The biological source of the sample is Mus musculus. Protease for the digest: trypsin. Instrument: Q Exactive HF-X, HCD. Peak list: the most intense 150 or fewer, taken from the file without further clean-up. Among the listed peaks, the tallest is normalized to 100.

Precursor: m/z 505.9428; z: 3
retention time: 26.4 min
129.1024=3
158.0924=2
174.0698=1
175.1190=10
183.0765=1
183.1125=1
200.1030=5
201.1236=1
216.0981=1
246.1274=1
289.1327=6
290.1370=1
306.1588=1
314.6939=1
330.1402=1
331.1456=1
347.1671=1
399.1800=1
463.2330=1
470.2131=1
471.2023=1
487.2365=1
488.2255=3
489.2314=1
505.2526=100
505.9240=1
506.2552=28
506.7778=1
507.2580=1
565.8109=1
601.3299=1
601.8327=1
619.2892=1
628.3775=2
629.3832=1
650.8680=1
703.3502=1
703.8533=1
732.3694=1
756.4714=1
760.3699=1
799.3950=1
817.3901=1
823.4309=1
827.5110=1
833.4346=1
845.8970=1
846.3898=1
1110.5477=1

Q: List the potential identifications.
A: NTVASSEAKPAATIR
How sure: 99%
Lower-ranked matches: none in contention

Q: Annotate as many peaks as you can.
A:
175.1190,y1
628.3775,y6
314.6939,y6^2+
756.4714,y7
827.5110,y8
565.8109,y11^2+
601.3299,y12^2+
650.8680,y13^2+
216.0981,b2
158.0924,y1-NH3
1110.5477,b12-NH3
601.8327,y12^2+ isotope
629.3832,y6 isotope

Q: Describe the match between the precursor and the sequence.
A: The theoretical m/z is 505.9424, which gives an error of +0.9 ppm.

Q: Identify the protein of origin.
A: Nuclear factor related to kappa-B-binding protein (Nfrkb, Q6PIJ4), residues 1072 to 1086.

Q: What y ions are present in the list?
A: y1, y6, y7, y8, y11, y12 and y13.

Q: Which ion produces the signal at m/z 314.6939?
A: m/z 314.6939 = y6^2+; the last 6 residues (PAATIR), charge 2+.